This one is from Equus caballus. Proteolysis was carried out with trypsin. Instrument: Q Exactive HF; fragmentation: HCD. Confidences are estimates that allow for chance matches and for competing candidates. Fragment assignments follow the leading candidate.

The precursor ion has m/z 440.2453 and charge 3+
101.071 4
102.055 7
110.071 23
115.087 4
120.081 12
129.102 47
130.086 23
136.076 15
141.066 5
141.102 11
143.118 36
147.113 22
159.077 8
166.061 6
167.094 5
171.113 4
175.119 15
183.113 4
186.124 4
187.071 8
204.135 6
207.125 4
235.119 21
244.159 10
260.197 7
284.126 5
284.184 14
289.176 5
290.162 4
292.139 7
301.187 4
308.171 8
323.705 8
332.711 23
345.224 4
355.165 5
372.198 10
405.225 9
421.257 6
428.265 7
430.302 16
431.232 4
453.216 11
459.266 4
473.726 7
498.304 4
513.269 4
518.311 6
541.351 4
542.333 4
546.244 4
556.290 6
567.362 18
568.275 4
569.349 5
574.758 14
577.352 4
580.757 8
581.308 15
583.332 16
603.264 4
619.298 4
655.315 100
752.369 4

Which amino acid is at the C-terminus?
Lysine, K.

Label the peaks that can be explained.
147.113 [y1], 260.197 [y2], 430.302 [y4], 567.362 [y5], 284.184 [y5(2+)], 332.711 [y6(2+)], 372.198 [b4], 655.315 [b7], 752.369 [b8], 473.726 [b10(2+)], 129.102 [y1-H2O], 130.086 [y1-NH3], 284.126 [internal-PAD], 292.139 [internal-PHG], 308.171 [internal-HGL], 405.225 [internal-PHGL], 421.257 [internal-HGLL], 518.311 [internal-PHGLL], 110.071 [H immonium]

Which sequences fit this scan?
- SGARPADPHGLLK, probability 99%

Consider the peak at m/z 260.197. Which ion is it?
m/z 260.197 is identified as y2, representing the last 2 residues (LK), charge 1+.

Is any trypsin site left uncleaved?
Zero missed sites.